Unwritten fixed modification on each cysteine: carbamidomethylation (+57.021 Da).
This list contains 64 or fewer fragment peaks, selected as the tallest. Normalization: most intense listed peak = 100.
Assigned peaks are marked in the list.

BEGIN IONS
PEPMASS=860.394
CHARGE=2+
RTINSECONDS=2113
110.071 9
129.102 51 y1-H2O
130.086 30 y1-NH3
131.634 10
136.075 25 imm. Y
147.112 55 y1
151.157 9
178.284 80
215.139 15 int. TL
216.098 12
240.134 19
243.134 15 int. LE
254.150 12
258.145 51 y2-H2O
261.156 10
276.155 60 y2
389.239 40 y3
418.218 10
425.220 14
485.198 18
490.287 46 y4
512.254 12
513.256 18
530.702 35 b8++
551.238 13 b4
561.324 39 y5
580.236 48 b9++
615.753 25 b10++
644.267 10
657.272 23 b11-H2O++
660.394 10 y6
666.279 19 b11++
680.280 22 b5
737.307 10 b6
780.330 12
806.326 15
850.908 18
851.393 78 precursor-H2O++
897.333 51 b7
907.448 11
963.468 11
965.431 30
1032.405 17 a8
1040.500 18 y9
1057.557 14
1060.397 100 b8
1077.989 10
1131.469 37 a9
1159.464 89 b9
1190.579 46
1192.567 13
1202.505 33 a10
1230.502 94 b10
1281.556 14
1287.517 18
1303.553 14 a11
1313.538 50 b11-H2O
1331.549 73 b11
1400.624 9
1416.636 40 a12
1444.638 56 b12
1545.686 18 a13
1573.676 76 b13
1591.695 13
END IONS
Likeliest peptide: RAYCEGCYVATLEK (firm, 99%)
Modifications: only the fixed ones | Monoisotopic mass: 1718.7756 Da | Matched intensity: 76% | Protein match: Thyroid receptor-interacting protein 6 (TRIP6, Q15654) | Residues: 325-338 | Organism: Homo sapiens | Observed mass: 1718.773 Da | Residues whose order the peaks leave open: R1-C4

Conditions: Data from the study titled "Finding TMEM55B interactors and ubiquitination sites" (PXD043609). Sample origin: Homo sapiens. Sample conditions: strain: U2OS; material: cells; genotype: overexpression of TMEM55B-GFP; extract: GFP immunoprecipitation, gel bands. Proteolysis was carried out with trypsin. Instrument: Orbitrap Fusion Lumos; fragmentation: HCD.